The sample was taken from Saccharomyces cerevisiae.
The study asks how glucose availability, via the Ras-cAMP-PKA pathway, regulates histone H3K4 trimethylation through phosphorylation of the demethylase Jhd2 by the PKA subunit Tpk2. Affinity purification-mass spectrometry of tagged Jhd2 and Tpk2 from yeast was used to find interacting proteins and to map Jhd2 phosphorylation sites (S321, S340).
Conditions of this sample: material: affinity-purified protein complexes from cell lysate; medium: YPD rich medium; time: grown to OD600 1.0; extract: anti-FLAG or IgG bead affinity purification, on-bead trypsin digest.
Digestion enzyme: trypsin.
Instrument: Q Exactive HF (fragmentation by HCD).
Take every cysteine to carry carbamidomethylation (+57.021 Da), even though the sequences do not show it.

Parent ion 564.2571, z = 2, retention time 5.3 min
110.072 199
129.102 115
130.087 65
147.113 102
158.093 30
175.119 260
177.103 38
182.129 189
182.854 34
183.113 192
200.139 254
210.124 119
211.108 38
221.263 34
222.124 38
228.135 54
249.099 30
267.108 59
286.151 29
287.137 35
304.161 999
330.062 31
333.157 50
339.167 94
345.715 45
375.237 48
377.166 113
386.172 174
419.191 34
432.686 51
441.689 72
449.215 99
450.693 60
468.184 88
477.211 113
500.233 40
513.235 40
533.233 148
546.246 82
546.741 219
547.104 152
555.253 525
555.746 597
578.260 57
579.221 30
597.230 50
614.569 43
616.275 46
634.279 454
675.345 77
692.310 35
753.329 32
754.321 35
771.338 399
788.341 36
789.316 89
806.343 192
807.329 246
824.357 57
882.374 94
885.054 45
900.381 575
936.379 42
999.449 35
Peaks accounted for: 175.119: y1 +R, 304.161: y2 +E, 419.191: y3 +D, 533.233: y4 +N, 634.279: y5 +T, 771.338: y6 +H, 386.172: y6++, 900.381: y7 +E, 450.693: y7++, 999.449: y8 +V, 500.233: y8++, 228.135: b2 +QV, 824.357: b7, 158.093: y1-NH3, 286.151: y2-H2O, 287.137: y2-NH3, 616.275: y5-H2O, 753.329: y6-H2O, 754.321: y6-NH3, 377.166: y6-H2O++, 882.374: y7-H2O, 441.689: y7-H2O++, 210.124: b2-H2O, 211.108: b2-NH3, 339.167: b3-H2O, 578.260: b5-NH3, 692.310: b6-NH3, 806.343: b7-H2O, 807.329: b7-NH3, 936.379: b8-NH3, 200.139: a2, 555.253: p-H2O++, 555.746: p-NH3++, 249.099: int. EH-H2O, 267.108: int. EH, 468.184: int. HTND, 110.072: H immonium
Candidate peptides:
* QVEHTNDER	very high, 99%
Chemical formula: C44H70N16O19; Monoisotopic mass: 1126.5003 Da; Error: -0.6 ppm; Intensity explained: 75%; Bond coverage: 8 of 8; Neutral mass: 1126.500 Da; Residues whose order the peaks leave open: none